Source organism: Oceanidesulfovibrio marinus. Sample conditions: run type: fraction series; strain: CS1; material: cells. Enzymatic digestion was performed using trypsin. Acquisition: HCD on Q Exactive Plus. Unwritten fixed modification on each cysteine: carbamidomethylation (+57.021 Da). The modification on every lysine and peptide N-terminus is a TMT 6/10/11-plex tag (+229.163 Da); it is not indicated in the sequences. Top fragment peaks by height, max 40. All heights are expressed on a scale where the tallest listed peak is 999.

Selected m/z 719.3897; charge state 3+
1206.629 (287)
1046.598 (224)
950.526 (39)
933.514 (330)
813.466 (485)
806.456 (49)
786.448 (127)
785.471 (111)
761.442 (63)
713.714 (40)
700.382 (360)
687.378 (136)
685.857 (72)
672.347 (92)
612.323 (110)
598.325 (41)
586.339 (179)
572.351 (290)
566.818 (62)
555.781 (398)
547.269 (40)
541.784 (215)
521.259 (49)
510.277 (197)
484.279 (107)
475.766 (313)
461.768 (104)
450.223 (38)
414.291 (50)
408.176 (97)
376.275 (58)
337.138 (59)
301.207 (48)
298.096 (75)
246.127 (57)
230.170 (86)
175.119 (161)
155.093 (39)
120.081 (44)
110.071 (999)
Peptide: AIGDNLHCIFVDNGLLR (99%)
Modified residues: only the fixed ones | Chemical formula: C92[13C]4H155N26[15N]O27S | Calculated mass: 2155.1411 Da | Precursor mass error: +2.9 ppm | Share of listed intensity explained: 80% | Source protein: GMP synthase [glutamine-hydrolyzing] (guaA, A0A6M4X9F0) | Position in protein: 241-257 | Species: Oceanidesulfovibrio marinus | Precursor neutral mass: 2155.147 Da
Fragment assignments:
* 110.071 = imm(H)
* 120.081 = imm(F)
* 175.119 = y1
* 230.170 = tag ion
* 298.096 = HC internal
* 301.207 = b1
* 414.291 = b2
* 475.766 = b7 2+
* 547.269 = b8-NH3 2+
* 555.781 = b8 2+
* 572.351 = y5
* 586.339 = b4
* 612.323 = b9 2+
* 672.347 = y11 2+
* 685.857 = b10 2+
* 687.378 = y6
* 700.382 = b5
* 713.714 = precursor-NH3 3+
* 785.471 = a6
* 786.448 = y7
* 813.466 = b6
* 933.514 = y8
* 950.526 = b7
* 1046.598 = y9
* 1206.629 = y10